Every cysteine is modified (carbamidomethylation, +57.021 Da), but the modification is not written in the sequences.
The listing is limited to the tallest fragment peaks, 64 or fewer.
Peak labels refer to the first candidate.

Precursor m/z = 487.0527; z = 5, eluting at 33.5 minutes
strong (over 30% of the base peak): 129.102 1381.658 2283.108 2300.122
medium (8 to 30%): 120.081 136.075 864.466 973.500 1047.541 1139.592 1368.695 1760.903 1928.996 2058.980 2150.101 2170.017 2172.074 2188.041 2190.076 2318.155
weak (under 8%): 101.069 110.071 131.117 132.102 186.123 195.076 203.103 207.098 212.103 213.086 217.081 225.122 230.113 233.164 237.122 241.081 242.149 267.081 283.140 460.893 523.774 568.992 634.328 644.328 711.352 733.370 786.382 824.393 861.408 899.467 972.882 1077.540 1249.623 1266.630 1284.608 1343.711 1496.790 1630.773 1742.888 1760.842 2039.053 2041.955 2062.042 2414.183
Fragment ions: imm. F (120.081) | y1 (132.102) | imm. Y (136.075) | internal GK (186.123) | internal TQ-H2O (212.103) | b2-NH3 (225.122) | internal TQ (230.113) | b2 (242.149) | y10++ (634.328) | b12-H2O++ (711.352) | b15-NH3++ (861.408) | y7 (864.466) | y9 (1139.592) | y11 (1368.695) | y12 (1496.790) | y14-H2O (1742.888) | y14 (1760.903) | y16-NH3 (1928.996) | y18 (2190.076) | b19-NH3 (2283.108) | b19 (2300.122) | y19 (2318.155)
ID: LQEDGKTYKTQFQGNNRYKL (confidence 99%)
Calculated mass: 2430.2292 Da; Intensity explained: 47%; Bonds covered: 9 of 19; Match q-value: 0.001; Order not shown by the fragments: E3-K6, T7-Y8, F12-Q13, G14-K19

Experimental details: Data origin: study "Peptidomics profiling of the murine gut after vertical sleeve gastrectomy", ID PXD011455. Sample origin: Mus musculus. Sample conditions: extract: 80% acetonitrile supernatant, HLB solid phase extraction, reduced and alkylated peptides. No digest: the peptides were measured without adding a protease. Spectra were acquired on Q Exactive.